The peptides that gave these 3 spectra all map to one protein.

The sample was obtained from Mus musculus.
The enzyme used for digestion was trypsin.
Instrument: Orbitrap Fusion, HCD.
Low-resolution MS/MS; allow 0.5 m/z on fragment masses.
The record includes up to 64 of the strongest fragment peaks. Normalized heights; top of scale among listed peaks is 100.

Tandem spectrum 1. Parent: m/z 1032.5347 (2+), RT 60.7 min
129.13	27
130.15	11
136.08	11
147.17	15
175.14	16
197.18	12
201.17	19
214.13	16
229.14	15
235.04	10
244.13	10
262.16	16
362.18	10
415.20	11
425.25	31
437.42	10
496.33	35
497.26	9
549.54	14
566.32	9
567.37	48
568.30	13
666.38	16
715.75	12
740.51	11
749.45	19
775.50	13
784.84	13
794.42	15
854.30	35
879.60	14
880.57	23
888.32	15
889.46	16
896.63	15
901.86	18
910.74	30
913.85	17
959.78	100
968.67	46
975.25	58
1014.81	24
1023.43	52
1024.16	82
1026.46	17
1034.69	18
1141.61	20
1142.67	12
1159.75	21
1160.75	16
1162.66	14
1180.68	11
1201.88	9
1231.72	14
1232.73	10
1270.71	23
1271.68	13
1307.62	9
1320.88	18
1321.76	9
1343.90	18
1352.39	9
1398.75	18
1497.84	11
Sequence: DLEGLSQRLEEKVAAYDK
Reliability: 99%
Fragment annotation:
129.13	27	y_1-H2O
130.15	11	unknown
136.08	11	imm Y
147.17	15	y_1
175.14	16	unknown
197.18	12	unknown
201.17	19	a_2
214.13	16	unknown
229.14	15	b_2
235.04	10	unknown
244.13	10	unknown
262.16	16	y_2
362.18	10	unknown
415.20	11	b_4
425.25	31	y_3
437.42	10	unknown
496.33	35	y_4
497.26	9	y_4 M+1
549.54	14	unknown
566.32	9	unknown
567.37	48	y_5
568.30	13	y_5 M+1
666.38	16	y_6
715.75	12	unknown
740.51	11	unknown
749.45	19	b_13++
775.50	13	unknown
784.84	13	unknown
794.42	15	y_7
854.30	35	y_15++
879.60	14	unknown
880.57	23	unknown
888.32	15	unknown
889.46	16	unknown
896.63	15	unknown
901.86	18	unknown
910.74	30	unknown
913.85	17	unknown
959.78	100	b_17++
968.67	46	unknown
975.25	58	y_17++
1014.81	24	unknown
1023.43	52	precursor-H2O++
1024.16	82	unknown
1026.46	17	unknown
1034.69	18	unknown
1141.61	20	b_10
1142.67	12	b_10 M+1
1159.75	21	unknown
1160.75	16	unknown
1162.66	14	unknown
1180.68	11	unknown
1201.88	9	unknown
1231.72	14	unknown
1232.73	10	unknown
1270.71	23	b_11
1271.68	13	b_11 M+1
1307.62	9	unknown
1320.88	18	unknown
1321.76	9	y_11
1343.90	18	unknown
1352.39	9	unknown
1398.75	18	b_12
1497.84	11	b_13

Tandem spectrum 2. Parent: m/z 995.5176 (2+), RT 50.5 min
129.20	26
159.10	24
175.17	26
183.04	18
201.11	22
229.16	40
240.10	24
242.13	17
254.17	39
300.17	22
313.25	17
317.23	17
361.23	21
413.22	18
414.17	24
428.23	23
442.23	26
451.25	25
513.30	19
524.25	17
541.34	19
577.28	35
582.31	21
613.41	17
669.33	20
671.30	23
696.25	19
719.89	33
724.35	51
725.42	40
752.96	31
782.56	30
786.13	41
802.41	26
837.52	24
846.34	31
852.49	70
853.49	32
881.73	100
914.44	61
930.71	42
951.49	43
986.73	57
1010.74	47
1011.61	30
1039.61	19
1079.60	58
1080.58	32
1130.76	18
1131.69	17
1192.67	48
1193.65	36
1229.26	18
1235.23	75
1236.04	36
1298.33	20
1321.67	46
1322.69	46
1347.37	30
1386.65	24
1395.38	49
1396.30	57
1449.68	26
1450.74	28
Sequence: VEAQLQELQVKFSEGER
Reliability: 99%
Fragment annotation:
129.20	26	unknown
159.10	24	unknown
175.17	26	y_1
183.04	18	unknown
201.11	22	a_2
229.16	40	b_2
240.10	24	unknown
242.13	17	unknown
254.17	39	unknown
300.17	22	b_3
313.25	17	unknown
317.23	17	unknown
361.23	21	y_3
413.22	18	unknown
414.17	24	unknown
428.23	23	b_4
442.23	26	unknown
451.25	25	unknown
513.30	19	a_5
524.25	17	b_5-NH3
541.34	19	b_5
577.28	35	y_5
582.31	21	unknown
613.41	17	unknown
669.33	20	b_6
671.30	23	unknown
696.25	19	unknown
719.89	33	unknown
724.35	51	y_6
725.42	40	unknown
752.96	31	unknown
782.56	30	unknown
786.13	41	unknown
802.41	26	unknown
837.52	24	unknown
846.34	31	unknown
852.49	70	y_7
853.49	32	y_7 M+1
881.73	100	y_15++
914.44	61	unknown
930.71	42	unknown
951.49	43	y_8
986.73	57	precursor-H2O++
1010.74	47	unknown
1011.61	30	unknown
1039.61	19	b_9
1079.60	58	y_9
1080.58	32	y_9 M+1
1130.76	18	unknown
1131.69	17	unknown
1192.67	48	y_10
1193.65	36	y_10 M+1
1229.26	18	unknown
1235.23	75	unknown
1236.04	36	unknown
1298.33	20	unknown
1321.67	46	y_11
1322.69	46	y_11 M+1
1347.37	30	unknown
1386.65	24	unknown
1395.38	49	unknown
1396.30	57	unknown
1449.68	26	y_12
1450.74	28	y_12 M+1

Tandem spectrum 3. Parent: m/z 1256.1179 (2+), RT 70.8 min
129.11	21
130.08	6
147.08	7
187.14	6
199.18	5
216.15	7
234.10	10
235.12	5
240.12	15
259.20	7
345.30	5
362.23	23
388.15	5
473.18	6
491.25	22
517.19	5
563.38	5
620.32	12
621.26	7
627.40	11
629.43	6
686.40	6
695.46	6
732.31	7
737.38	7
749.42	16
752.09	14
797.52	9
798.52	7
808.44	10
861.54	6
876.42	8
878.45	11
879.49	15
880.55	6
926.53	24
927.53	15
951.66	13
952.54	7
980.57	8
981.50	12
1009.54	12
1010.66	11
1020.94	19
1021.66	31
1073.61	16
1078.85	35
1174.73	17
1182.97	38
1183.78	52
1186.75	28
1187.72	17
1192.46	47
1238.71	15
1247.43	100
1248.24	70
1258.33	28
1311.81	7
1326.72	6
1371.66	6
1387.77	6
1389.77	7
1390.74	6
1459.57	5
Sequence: LLEDRVAEFTTNLMEEEEKSK
Reliability: 99%
Fragment annotation:
129.11	21	y_1-H2O
130.08	6	unknown
147.08	7	y_1
187.14	6	unknown
199.18	5	a_2
216.15	7	y_2-H2O
234.10	10	y_2
235.12	5	unknown
240.12	15	unknown
259.20	7	unknown
345.30	5	y_3-NH3
362.23	23	y_3
388.15	5	unknown
473.18	6	unknown
491.25	22	y_4
517.19	5	unknown
563.38	5	unknown
620.32	12	y_5
621.26	7	unknown
627.40	11	b_5
629.43	6	unknown
686.40	6	unknown
695.46	6	b_12++
732.31	7	y_6-NH3
737.38	7	unknown
749.42	16	y_6
752.09	14	b_13++
797.52	9	b_7
798.52	7	unknown
808.44	10	unknown
861.54	6	y_7-NH3
876.42	8	unknown
878.45	11	y_7
879.49	15	unknown
880.55	6	unknown
926.53	24	b_8
927.53	15	b_8 M+1
951.66	13	unknown
952.54	7	unknown
980.57	8	unknown
981.50	12	unknown
1009.54	12	y_8
1010.66	11	unknown
1020.94	19	y_17++
1021.66	31	unknown
1073.61	16	b_9
1078.85	35	y_18++
1174.73	17	b_10
1182.97	38	b_20++
1183.78	52	unknown
1186.75	28	unknown
1187.72	17	unknown
1192.46	47	unknown
1238.71	15	unknown
1247.43	100	precursor-H2O++
1248.24	70	unknown
1258.33	28	unknown
1311.81	7	unknown
1326.72	6	unknown
1371.66	6	b_12-H2O
1387.77	6	unknown
1389.77	7	b_12
1390.74	6	b_12 M+1
1459.57	5	unknown

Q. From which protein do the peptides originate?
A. Myosin-9 (Myh9, Q8VDD5).